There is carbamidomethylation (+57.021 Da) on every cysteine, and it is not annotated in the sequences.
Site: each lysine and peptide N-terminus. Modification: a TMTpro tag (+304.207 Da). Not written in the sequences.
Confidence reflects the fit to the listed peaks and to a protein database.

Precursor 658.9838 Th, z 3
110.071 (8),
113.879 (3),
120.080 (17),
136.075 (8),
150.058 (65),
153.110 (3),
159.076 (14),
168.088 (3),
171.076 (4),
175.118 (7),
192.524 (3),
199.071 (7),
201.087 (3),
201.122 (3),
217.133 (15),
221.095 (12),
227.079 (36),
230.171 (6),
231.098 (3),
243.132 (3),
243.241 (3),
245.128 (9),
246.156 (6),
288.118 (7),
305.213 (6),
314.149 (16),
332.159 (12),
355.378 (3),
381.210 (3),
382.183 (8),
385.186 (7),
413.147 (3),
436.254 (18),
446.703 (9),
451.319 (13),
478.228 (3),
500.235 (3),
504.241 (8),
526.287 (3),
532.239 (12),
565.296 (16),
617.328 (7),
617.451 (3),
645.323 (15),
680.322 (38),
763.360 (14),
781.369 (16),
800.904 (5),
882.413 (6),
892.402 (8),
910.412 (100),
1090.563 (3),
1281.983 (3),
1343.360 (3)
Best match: MEDTEPFSAELLSAM 99%
Intensity explained: 70%
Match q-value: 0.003
Protein: Guanine nucleotide-binding protein G(o) subunit alpha (Gnao1, P59215)
Location: 114-128
Species: Rattus norvegicus
Precursor neutral mass: 1973.930 Da
Specificity: one end was not made by the enzyme
Residues whose order the peaks leave open: P6-S13
Assigned peaks: 120.080 = immonium F, 150.058 = y1, 159.076 = internal-SA, 201.087 = internal-AE, 201.122 = internal-LS, 217.133 = internal-PF-CO, 221.095 = y2, 231.098 = internal-TE, 243.132 = internal-EL, 245.128 = internal-PF, 288.118 = internal-SAE, 305.213 = tag ion, 314.149 = internal-PFS-H2O, 332.159 = internal-PFS, 436.254 = b1, 532.239 = internal-PFSAE, 565.296 = b2, 645.323 = y6-H2O, 680.322 = b3, 763.360 = b4-H2O, 781.369 = b4, 882.413 = a5, 892.402 = b5-H2O, 910.412 = b5

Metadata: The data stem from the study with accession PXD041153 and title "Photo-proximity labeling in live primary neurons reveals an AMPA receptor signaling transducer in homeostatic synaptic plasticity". Origin (species): Rattus norvegicus. The sample: material: primary neurons. Digestion: trypsin. The spectra were recorded on Orbitrap Exploris 480. Where isotope peaks gave a fragment's charge, it was converted to its singly charged m/z.